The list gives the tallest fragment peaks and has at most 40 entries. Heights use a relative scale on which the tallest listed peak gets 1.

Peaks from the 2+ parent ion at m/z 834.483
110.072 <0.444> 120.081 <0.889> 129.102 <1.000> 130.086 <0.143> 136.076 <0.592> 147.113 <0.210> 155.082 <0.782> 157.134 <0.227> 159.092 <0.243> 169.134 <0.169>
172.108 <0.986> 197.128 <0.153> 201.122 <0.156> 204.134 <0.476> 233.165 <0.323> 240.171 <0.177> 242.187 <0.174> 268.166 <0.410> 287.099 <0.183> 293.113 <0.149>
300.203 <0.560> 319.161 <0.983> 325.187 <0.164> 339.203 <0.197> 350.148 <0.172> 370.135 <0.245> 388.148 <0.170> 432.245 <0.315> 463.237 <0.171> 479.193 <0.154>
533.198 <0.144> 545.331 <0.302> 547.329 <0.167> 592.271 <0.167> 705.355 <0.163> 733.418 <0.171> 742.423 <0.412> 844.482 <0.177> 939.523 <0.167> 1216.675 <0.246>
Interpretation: ALPGLGTTIDAILIN(deam)GK, firm
Chemical formula: C75H130N18O24
Intensity explained: 43%
Backbone bonds with an ion: 10 of 16
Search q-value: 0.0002
Precursor neutral mass: 1666.951 Da
Order not shown by the fragments: A1-L2, P3-G4, G6-I9, A11-I12
Ion assignments:
- 129.102: y1-H2O
- 319.161: y3
- 204.134: y2
- 742.423: y15^2+
- 268.166: int LPG
- 432.245: y4
- 545.331: y5
- 1216.675: y12
- 157.134: a2
- 147.113: y1
- 339.203: b4
- 844.482: y8
- 733.418: y15-H2O^2+
- 939.523: b10
- 325.187: int PGLG
- 130.086: y1-NH3

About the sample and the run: Species sampled: Drosophila melanogaster. Protease for the digest: trypsin. The fragmentation method was HCD, and the measurements were made on Q Exactive.